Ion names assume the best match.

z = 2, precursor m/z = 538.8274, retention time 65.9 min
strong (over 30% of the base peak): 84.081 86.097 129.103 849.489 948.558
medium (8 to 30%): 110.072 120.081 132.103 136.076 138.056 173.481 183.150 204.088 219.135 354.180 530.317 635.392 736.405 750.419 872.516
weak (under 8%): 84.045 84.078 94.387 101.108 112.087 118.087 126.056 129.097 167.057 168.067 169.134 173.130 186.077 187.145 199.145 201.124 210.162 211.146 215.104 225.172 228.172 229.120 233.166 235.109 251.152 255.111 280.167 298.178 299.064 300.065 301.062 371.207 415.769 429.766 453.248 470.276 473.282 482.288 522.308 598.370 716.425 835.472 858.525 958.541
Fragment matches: y_1+ +L = 132.103, y_2+ +S = 219.135, y_5+ +RIF = 635.392, y_6+ +D = 750.419, y_7+ +V = 849.489, y_8+ +V = 948.558, b_2+ +KV = 228.172, b_5+ +VDR = 598.370, b_7+ +IF = 858.525, b_7++ = 429.766, b_8++ +S = 473.282, y_2-H2O+ = 201.124, b_2-H2O+ = 210.162, b_2-NH3+ = 211.146, a_1+ = 101.108, parent-NH3++ = 530.317, internal VDR = 371.207, internal VVDR = 470.276, imm K-NH3 = 84.081, imm L/I = 86.097, imm R-NH3 = 112.087, imm F = 120.081
Potential peptides:
1. KVVDRIFSL: near certain
Calculated monoisotopic mass: 1075.6390 Da
Precursor mass error: +1.2 ppm
Protein: Serine/threonine-protein kinase SMG1 (SMG1, Q96Q15)
Precursor neutral mass: 1075.640 Da
Residues whose order the peaks leave open: I6-F7

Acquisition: Sample organism: Homo sapiens. Recorded for this sample: run type: fraction series; strain: SK-N-MC expressing HLA-A*02:01; material: cells; health: Ewing sarcoma; treatment: interferon gamma; dose: 100 IU/mL; time: 24 h; extract: HLA class I peptides (bb7.2 immunoprecipitation); fraction: 6. The experiment did not involve protease digestion of the sample. Which instrument and fragmentation? Orbitrap Fusion and HCD.